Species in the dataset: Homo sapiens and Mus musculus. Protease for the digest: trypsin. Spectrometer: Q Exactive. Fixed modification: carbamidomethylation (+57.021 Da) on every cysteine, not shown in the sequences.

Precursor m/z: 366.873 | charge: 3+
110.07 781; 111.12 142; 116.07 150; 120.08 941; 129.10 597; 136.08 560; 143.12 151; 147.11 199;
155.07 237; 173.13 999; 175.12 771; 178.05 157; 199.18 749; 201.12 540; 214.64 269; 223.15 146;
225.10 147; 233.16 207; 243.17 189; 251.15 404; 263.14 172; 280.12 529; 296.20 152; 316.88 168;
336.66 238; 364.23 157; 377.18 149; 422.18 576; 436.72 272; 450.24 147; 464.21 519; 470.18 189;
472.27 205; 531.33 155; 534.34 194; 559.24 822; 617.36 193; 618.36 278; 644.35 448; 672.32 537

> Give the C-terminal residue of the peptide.
The residue is arginine (R).

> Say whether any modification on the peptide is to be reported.
No, none to report.

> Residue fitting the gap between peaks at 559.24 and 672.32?
With a residue mass of 113.08, leucine or isoleucine (L/I) matches the gap of 113.08.

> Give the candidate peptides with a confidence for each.
LISIIHSCR
ID confidence: very high, 99%

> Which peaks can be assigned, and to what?
110.07 imm(H)
175.12 y1
199.18 a2
280.12 y4 2+
296.20 b3-H2O
336.66 y5 2+
364.23 int IIH
422.18 y3
436.72 y7 2+
559.24 y4
672.32 y5

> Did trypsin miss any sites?
None were missed.

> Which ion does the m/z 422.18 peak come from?
m/z 422.18 is labelled y3, which refers to the last 3 residues (SCR), charge 1+.

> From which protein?
Extended synaptotagmin-1 (Esyt1, Q3U7R1, Mus musculus), residues 976 to 984.